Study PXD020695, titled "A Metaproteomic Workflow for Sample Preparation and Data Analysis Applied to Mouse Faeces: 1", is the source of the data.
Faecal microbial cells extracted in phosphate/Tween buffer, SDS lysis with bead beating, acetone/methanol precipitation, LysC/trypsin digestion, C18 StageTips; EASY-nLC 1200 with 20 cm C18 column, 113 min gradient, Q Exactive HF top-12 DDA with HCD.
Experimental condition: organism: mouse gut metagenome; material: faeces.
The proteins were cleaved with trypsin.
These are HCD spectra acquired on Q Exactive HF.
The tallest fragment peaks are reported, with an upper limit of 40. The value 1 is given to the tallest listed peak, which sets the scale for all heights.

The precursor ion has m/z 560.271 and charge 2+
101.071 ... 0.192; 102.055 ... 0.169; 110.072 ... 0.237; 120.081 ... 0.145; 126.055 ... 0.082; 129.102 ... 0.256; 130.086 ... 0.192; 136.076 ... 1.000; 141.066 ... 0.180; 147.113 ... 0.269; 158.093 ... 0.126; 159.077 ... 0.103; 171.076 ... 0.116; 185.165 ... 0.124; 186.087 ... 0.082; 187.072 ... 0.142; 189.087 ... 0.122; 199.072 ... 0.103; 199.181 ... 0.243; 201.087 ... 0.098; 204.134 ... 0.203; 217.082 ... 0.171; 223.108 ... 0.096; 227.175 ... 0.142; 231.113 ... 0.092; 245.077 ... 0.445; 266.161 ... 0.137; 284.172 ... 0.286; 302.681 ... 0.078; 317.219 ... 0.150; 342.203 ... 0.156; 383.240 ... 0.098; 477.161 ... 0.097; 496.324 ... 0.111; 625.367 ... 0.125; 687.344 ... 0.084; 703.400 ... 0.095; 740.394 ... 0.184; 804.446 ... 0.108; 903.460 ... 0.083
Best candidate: ESYDELVHK
Match probability: 99%
Mods: none
Elemental formula: C49H74N12O18
Calculated monoisotopic mass: 1118.5244 Da
Explained intensity: 61%
Bond coverage: 7 of 8
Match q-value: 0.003
Identified fragments: [(136.076, "Imm-Y"), (245.077, "int(DE)"), (284.172, "y2"), (147.113, "y1"), (129.102, "y1-H2O"), (110.072, "Imm-H"), (130.086, "y1-NH3"), (740.394, "y6"), (217.082, "b2"), (102.055, "a1"), (342.203, "int(ELV)"), (266.161, "y2-H2O"), (625.367, "y5"), (189.087, "a2"), (496.324, "y4"), (199.072, "b2-H2O"), (383.240, "y3"), (477.161, "b4-H2O"), (903.460, "y7")]